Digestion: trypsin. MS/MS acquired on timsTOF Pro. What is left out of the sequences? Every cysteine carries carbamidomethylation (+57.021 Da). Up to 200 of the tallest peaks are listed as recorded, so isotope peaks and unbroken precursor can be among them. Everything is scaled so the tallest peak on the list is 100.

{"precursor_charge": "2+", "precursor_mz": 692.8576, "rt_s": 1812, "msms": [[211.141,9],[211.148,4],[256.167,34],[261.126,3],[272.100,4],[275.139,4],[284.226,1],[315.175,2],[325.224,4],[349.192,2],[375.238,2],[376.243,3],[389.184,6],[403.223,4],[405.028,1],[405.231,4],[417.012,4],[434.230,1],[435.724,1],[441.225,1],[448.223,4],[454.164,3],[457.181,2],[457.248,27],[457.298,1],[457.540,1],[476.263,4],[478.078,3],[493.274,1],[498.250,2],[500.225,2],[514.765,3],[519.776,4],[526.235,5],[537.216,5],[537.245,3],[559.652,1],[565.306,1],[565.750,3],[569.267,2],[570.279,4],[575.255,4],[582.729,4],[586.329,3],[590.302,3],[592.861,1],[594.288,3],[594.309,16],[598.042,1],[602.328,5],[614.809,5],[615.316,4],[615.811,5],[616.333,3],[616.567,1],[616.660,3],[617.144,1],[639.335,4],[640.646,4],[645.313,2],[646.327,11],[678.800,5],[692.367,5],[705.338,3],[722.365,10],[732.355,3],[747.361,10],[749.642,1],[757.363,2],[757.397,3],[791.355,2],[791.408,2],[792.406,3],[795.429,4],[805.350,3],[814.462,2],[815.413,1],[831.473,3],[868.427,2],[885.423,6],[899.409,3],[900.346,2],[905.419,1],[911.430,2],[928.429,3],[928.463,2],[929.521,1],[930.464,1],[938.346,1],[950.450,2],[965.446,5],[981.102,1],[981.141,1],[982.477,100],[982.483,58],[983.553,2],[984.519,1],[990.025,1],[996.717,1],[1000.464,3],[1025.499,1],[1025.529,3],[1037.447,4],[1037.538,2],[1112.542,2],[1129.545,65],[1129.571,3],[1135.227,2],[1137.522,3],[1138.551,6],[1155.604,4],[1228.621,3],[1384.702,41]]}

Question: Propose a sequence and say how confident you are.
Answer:
1. GVVFPYQHPQGR (prob. 99%)

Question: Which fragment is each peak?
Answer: 256.17 -> b3; 457.25 -> y4; 526.24 -> int. PYQH; 594.31 -> y5; 614.81 -> y10++; 615.32 -> y10++ isotope; 705.34 -> y6-NH3; 722.37 -> y6; 791.41 -> b7; 885.42 -> y7; 911.43 -> b8-NH3; 928.46 -> b8; 965.45 -> y8-NH3; 982.48 -> y8; 1025.53 -> b9; 1112.54 -> y9-NH3; 1129.55 -> y9; 1228.62 -> y10; 1384.70 -> precursor